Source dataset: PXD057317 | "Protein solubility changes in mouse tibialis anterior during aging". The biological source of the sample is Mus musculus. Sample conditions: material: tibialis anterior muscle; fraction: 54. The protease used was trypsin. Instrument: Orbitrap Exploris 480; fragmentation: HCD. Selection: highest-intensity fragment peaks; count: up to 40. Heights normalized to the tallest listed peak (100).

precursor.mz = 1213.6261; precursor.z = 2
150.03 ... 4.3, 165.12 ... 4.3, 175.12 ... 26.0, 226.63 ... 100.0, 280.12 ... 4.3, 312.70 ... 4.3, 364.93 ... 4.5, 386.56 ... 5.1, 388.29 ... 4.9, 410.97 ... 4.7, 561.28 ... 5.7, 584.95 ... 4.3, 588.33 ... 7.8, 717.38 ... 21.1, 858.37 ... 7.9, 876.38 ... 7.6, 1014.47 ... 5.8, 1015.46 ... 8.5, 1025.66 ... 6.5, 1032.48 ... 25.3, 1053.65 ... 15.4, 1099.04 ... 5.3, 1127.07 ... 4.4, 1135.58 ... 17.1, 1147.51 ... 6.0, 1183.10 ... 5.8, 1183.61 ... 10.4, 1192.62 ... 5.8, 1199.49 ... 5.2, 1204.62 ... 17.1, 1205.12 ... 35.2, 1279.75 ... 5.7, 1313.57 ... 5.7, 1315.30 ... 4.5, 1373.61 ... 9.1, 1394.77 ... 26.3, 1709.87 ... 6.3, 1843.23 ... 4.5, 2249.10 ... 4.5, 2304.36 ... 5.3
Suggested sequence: (tmtpro)-TQSK(tmtpro)PEDEADEWARR (probable)
Modifications: a TMTpro tag on the N-terminus and a TMTpro tag on K4 | Molecular formula: C91[13C]14H166N26[15N]4O35 | Calculated mass: 2425.2483 Da | Mass error: -4.4 ppm | Share of listed intensity explained: 48% | Bond coverage: 6 of 14 | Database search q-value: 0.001 | Source protein: LIM domain-binding protein 3 (Ldb3, Q9JKS4) | Species: Mus musculus | Measured neutral mass: 2425.238 Da | Residues the ladder does not order: T1-K4, P5-E6, E8-D10, W12-R14
Peak labels: 175.12 (y1), 588.33 (y4), 717.38 (y5), 1014.47 (y8-H2O), 1015.46 (y8-NH3), 1025.66 (a4), 1032.48 (y8), 1053.65 (b4), 1147.51 (y9), 1204.62 (prec-H2O^2), 1205.12 (prec-NH3^2), 1279.75 (b6), 1373.61 (y11), 1394.77 (b7), 1709.87 (b10)